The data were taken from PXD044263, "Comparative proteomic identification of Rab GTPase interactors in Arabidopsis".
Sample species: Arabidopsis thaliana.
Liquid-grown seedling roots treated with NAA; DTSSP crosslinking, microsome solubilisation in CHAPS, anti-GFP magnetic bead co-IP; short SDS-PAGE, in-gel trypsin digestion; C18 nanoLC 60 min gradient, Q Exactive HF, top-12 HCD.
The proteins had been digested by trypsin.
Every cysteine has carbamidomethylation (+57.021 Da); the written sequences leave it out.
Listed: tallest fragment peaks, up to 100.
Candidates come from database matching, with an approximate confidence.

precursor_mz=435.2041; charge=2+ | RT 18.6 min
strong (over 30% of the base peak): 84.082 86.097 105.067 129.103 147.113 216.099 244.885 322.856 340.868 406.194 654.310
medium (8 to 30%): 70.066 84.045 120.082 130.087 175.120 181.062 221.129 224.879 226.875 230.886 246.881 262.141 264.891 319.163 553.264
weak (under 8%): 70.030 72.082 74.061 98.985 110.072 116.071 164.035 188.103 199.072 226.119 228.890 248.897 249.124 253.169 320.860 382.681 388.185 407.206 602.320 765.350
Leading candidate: SQTFSGDK [confident]
Mods: none | Calculated mass: 868.3927 Da | Error: +1.1 ppm | Share of listed intensity explained: 42% | Backbone bonds with an ion: 6 of 7 | Observed mass: 868.394 Da
Labelled peaks: T immonium 74.061, Q-NH3 immonium 84.045, K-NH3 immonium 84.082, F immonium 120.082, y1-H2O 129.103, y1-NH3 130.087, y1 147.113, a2 188.103, b2-NH3 199.072, b2 216.099, y2 262.141, y3 319.163, y7-H2O^2+ 382.681, y4-H2O 388.185, y4 406.194, y5 553.264, y6 654.310, y7-NH3 765.350